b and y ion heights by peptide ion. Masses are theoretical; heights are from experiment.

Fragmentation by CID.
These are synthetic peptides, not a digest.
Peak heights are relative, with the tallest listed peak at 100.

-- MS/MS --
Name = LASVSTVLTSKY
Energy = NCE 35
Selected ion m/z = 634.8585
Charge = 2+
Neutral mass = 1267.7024
Ion m/z	int	assignment
182.081	7.6	y1
185.128	4.4	b2
272.160	7.4	b3
310.176	11.3	y2
371.229	8.0	b4
397.208	21.8	y3
406.232	0.4	y7++
449.748	0.2	y8++
458.261	7.0	b5
498.256	48.5	y4
499.282	7.5	y9++
542.798	3.3	y10++
544.322	94.8	b11++
559.309	11.7	b6
578.316	0.7	y11++
611.340	46.4	y5
658.377	27.9	b7
710.408	14.7	y6
771.461	23.5	b8
811.456	22.6	y7
872.509	18.7	b9
898.488	72.1	y8
959.541	15.7	b10
997.556	11.1	y9
1084.589	61.2	y10
1087.636	100.0	b11
1155.626	4.3	y11

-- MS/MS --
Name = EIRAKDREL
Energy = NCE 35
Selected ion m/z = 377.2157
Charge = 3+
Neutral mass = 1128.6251
Ion m/z	int	assignment
132.102	2.4	y1
200.121	1.3	b3++
209.126	0.1	y3++
235.640	0.1	b4++
243.134	6.1	b2
261.145	0.9	y2
266.640	5.8	y4++
299.687	11.9	b5++
330.687	3.7	y5++
357.201	10.5	b6++
366.206	15.8	y6++
399.235	1.1	b3
417.246	16.6	y3
435.251	7.6	b7++
444.257	38.1	y7++
470.272	2.4	b4
499.773	100.0	b8++
500.799	50.6	y8++
532.273	50.2	y4
598.367	2.9	b5
660.367	1.1	y5
713.394	0.4	b6
731.405	0.1	y6

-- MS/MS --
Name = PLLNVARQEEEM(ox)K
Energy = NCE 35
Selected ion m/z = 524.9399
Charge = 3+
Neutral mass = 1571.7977
Ion m/z	int	assignment
147.113	0.1	y1
211.144	7.9	b2
212.099	0.8	y3++
294.148	4.2	y2
324.228	2.0	b3
341.142	1.1	y5++
382.742	0.8	b7++
405.171	1.3	y6++
423.191	1.4	y3
438.271	1.6	b4
483.221	1.0	y7++
511.293	3.2	b9++
518.740	12.9	y8++
537.340	1.8	b5
552.233	2.1	y4
568.274	4.3	y9++
575.814	3.7	b10++
608.377	0.7	b6
625.296	14.1	y10++
640.336	8.9	b11++
681.838	100.0	y11++
713.853	3.0	b12++
738.380	28.2	y12++
764.478	0.8	b7
809.335	0.6	y6
892.536	0.2	b8
1021.579	0.2	b9
1249.584	0.1	y10
1279.664	0.2	b11

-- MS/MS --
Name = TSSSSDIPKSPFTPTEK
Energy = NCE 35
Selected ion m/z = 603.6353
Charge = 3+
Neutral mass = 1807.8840
Ion m/z	int	assignment
189.087	3.7	b2
189.105	3.7	y3++
237.632	0.1	y4++
276.119	0.3	b3
276.155	0.3	y2
288.155	0.1	y5++
363.151	0.3	b4
377.203	0.1	y3
410.216	2.3	y7++
450.183	0.3	b5
452.225	0.2	b9++
453.732	2.3	y8++
474.256	0.9	y4
495.741	0.4	b10++
517.779	0.6	y9++
544.267	0.4	b11++
565.210	1.5	b6
566.306	12.2	y10++
575.304	1.7	y5
617.801	0.2	b12++
622.848	6.2	y11++
668.325	0.2	b13++
678.294	1.6	b7
680.361	4.9	y12++
722.372	1.2	y6
723.877	4.0	y13++
767.375	13.8	b15++
767.393	13.8	y14++
775.347	0.2	b8
810.909	100.0	y15++
819.425	1.7	y7
831.896	0.5	b16++
854.425	8.8	y16++
903.442	0.7	b9
906.457	1.0	y8
990.474	0.4	b10
1034.552	0.1	y9
1131.604	0.6	y10
1244.688	0.1	y11
1335.643	0.1	b13

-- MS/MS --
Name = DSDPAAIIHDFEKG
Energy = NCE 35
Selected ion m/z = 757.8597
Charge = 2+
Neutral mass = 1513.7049
Ion m/z	int	assignment
318.093	0.7	b3
333.177	1.1	y3
415.146	1.3	b4
423.211	0.2	y7++
480.245	5.6	y4
486.183	2.4	b5
515.272	2.7	y9++
518.241	0.2	b10++
550.790	0.8	y10++
557.220	8.9	b6
591.775	0.3	b11++
595.272	7.4	y5
599.317	100.0	y11++
656.830	6.9	y12++
670.304	15.3	b7
700.346	24.5	y13++
720.344	5.2	b13++
732.331	16.5	y6
783.388	6.4	b8
845.415	27.8	y7
920.447	5.2	b9
958.499	17.4	y8
1029.536	9.9	y9
1035.474	5.9	b10
1100.573	3.4	y10
1182.543	3.0	b11
1197.626	6.5	y11
1311.585	12.4	b12
1312.653	7.6	y12
1439.680	0.1	b13

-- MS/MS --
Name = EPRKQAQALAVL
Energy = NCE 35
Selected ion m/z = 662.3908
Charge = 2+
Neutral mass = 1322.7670
Ion m/z	int	assignment
227.103	0.1	b2
231.170	1.1	y2
302.207	0.5	y3
383.204	1.0	b3
415.292	0.8	y4
419.730	0.8	b7++
455.249	3.3	b8++
486.329	1.4	y5
511.791	6.0	b9++
547.309	10.1	b10++
549.343	1.8	y10++
596.844	29.5	b11++
597.870	100.0	y11++
614.387	0.8	y6
639.357	2.8	b5
685.424	0.3	y7
710.394	1.9	b6
813.483	0.2	y8
838.453	3.7	b7
909.490	3.6	b8
941.578	0.8	y9
1022.574	2.2	b9
1093.611	1.3	b10
1097.679	0.2	y10
1192.680	0.1	b11
1194.732	0.1	y11

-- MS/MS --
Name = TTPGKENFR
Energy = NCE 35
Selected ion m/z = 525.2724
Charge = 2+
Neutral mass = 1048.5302
Ion m/z	int	assignment
175.119	1.2	y1
203.103	1.6	b2
243.140	0.1	b5++
283.140	1.3	y4++
300.155	0.1	b3
322.187	0.2	y2
347.188	0.6	y5++
357.177	0.1	b4
375.698	0.6	y6++
424.225	100.0	y7++
436.230	1.0	y3
438.217	0.1	b8++
474.749	1.6	y8++
485.272	0.4	b5
565.273	2.5	y4
614.314	0.4	b6
693.368	0.6	y5
728.357	0.1	b7
750.389	1.5	y6
847.442	10.2	y7
875.426	0.2	b8
948.490	0.1	y8

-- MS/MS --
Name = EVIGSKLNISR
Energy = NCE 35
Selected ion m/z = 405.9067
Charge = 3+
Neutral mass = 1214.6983
Ion m/z	int	assignment
175.119	0.4	y1
188.121	0.5	y3++
229.118	2.4	b2
245.143	1.7	y4++
262.151	3.2	y2
301.685	1.0	y5++
307.679	0.6	b6++
342.202	0.7	b3
364.221	0.3	b7++
365.732	36.1	y6++
375.235	3.6	y3
399.224	0.3	b4
409.248	1.4	y7++
421.243	0.5	b8++
437.759	100.0	y8++
477.785	0.1	b9++
486.256	0.3	b5
489.278	9.1	y4
494.301	20.8	y9++
521.301	0.1	b10++
543.835	0.2	y10++
602.362	0.8	y5
614.351	0.1	b6
727.435	0.1	b7
730.457	0.1	y6
817.489	0.1	y7
841.478	0.1	b8
874.510	0.1	y8

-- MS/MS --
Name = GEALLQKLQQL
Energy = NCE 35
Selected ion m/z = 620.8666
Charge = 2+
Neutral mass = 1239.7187
Ion m/z	int	assignment
187.071	3.5	b2
258.108	12.3	b3
260.160	19.3	y2
315.203	0.5	y5++
371.193	22.3	b4
379.232	0.2	y6++
388.219	9.1	y3
427.261	1.4	b8++
435.774	1.5	y7++
484.277	29.1	b5
491.290	13.3	b9++
492.316	6.4	y8++
501.303	8.1	y4
527.835	9.6	y9++
555.319	100.0	b10++
592.356	1.1	y10++
612.335	56.4	b6
629.398	24.1	y5
740.430	24.1	b7
757.457	41.9	y6
853.514	40.4	b8
870.541	30.4	y7
981.573	71.8	b9
983.625	5.7	y8
1054.662	0.8	y9
1109.631	1.0	b10